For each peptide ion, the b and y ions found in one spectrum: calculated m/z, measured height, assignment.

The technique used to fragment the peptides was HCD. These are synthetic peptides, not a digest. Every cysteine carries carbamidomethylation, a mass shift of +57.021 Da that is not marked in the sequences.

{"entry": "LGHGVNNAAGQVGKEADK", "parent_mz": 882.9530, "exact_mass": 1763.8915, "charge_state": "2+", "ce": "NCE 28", "peak_list": [[262.140, 3, "y2"], [308.172, 15, "b3"], [333.177, 10, "y3"], [365.193, 8, "b4"], [462.219, 9, "y4"], [464.262, 19, "b5"], [578.305, 4, "b6"], [647.336, 15, "y6"], [692.347, 6, "b7"], [716.868, 4, "b15++"], [729.371, 12, "y15++"], [746.404, 11, "y7"], [752.387, 11, "b16++"], [763.385, 10, "b8"], [797.900, 67, "y16++"], [809.900, 47, "b17++"], [826.411, 15, "y17++"], [834.422, 10, "b9"], [874.463, 100, "y8"], [931.484, 15, "y9"], [1002.521, 15, "y10"], [1073.559, 4, "y11"], [1118.570, 14, "b12"], [1187.601, 4, "y12"], [1301.644, 19, "y13"], [1400.713, 4, "y14"], [1457.734, 9, "y15"]]}

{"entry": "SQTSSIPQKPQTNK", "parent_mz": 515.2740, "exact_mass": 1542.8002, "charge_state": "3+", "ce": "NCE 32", "peak_list": [[147.113, 5, "y1"], [216.098, 63, "b2"], [261.156, 5, "y2"], [294.161, 4, "y5++"], [317.146, 8, "b3"], [358.208, 2, "y6++"], [362.203, 7, "y3"], [422.238, 2, "y7++"], [470.764, 100, "y8++"], [490.262, 2, "y4"], [527.306, 10, "y9++"], [570.822, 8, "y10++"], [587.315, 57, "y5"], [614.338, 22, "y11++"], [664.862, 48, "y12++"], [715.410, 14, "y6"], [843.468, 5, "y7"], [940.521, 97, "y8"], [1053.605, 2, "y9"], [1140.637, 2, "y10"]]}

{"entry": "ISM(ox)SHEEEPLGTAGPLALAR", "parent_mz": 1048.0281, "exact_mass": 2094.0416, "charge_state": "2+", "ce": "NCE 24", "peak_list": [[175.119, 15, "y1"], [246.156, 10, "y2"], [359.240, 12, "y3"], [430.277, 5, "y4"], [572.250, 22, "b5"], [640.414, 9, "y6"], [697.436, 24, "y7"], [701.292, 32, "b6"], [768.473, 15, "y8"], [830.335, 27, "b7"], [830.936, 13, "y16++"], [869.520, 6, "y9"], [874.452, 15, "y17++"], [926.542, 24, "y10"], [947.970, 18, "y18++"], [959.378, 86, "b8"], [991.486, 13, "y19++"], [1136.679, 100, "y12"], [1169.514, 17, "b10"], [1265.721, 24, "y13"], [1327.583, 6, "b12"], [1394.764, 28, "y14"], [1398.621, 9, "b13"], [1523.806, 19, "y15"], [1660.865, 6, "y16"]]}

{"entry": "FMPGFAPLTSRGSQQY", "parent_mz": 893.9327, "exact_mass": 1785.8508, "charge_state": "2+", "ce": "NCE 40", "peak_list": [[182.081, 6, "y1"], [279.116, 1, "b2"], [310.140, 2, "y2"], [520.262, 4, "y9++"], [568.788, 1, "y10++"], [582.252, 1, "y5"], [738.353, 3, "y6"], [825.385, 8, "y7"], [926.433, 13, "y8"], [1039.517, 10, "y9"], [1136.569, 100, "y10"], [1207.607, 25, "y11"], [1354.675, 6, "y12"], [1411.696, 13, "y13"], [1508.749, 12, "y14"]]}

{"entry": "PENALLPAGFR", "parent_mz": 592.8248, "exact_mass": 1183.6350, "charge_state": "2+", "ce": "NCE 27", "peak_list": [[175.119, 3, "y1"], [227.103, 40, "b2"], [322.187, 1, "y2"], [341.146, 25, "b3"], [379.209, 3, "y3"], [412.183, 30, "b4"], [450.246, 2, "y4"], [479.777, 1, "y9++"], [525.267, 26, "b5"], [544.298, 1, "y10++"], [547.299, 100, "y5"], [638.351, 21, "b6"], [660.383, 51, "y6"], [773.467, 34, "y7"], [844.504, 15, "y8"], [958.547, 42, "y9"], [1087.589, 10, "y10"]]}